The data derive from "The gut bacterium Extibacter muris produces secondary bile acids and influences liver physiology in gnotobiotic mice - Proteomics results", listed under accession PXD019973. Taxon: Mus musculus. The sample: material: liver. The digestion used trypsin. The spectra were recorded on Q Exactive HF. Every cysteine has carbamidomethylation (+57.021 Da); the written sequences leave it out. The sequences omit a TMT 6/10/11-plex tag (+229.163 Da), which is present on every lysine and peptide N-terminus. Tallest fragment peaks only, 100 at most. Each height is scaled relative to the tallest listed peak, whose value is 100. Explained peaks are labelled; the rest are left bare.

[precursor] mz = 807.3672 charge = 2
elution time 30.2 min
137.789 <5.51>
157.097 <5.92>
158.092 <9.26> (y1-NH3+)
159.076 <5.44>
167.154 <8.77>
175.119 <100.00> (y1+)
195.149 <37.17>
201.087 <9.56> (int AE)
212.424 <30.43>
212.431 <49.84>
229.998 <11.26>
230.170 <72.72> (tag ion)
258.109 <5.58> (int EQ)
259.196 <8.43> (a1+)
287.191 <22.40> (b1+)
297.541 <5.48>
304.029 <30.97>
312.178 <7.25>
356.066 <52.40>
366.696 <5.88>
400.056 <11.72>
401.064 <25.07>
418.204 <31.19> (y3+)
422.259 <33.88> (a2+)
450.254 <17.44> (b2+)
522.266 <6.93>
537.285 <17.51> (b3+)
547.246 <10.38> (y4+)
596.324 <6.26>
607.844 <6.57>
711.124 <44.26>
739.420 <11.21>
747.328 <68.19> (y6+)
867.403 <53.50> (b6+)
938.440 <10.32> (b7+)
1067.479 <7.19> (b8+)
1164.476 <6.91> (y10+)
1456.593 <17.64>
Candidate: GYSSQDAEEQDR (99%)
Modifications: only the fixed ones; Precursor mass error: +1.9 ppm; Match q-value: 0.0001; Source protein: 182 kDa tankyrase-1-binding protein (Tnks1bp1, P58871); Taxon: Mus musculus; Stretches of unproven order: S4-D6, Q10-D11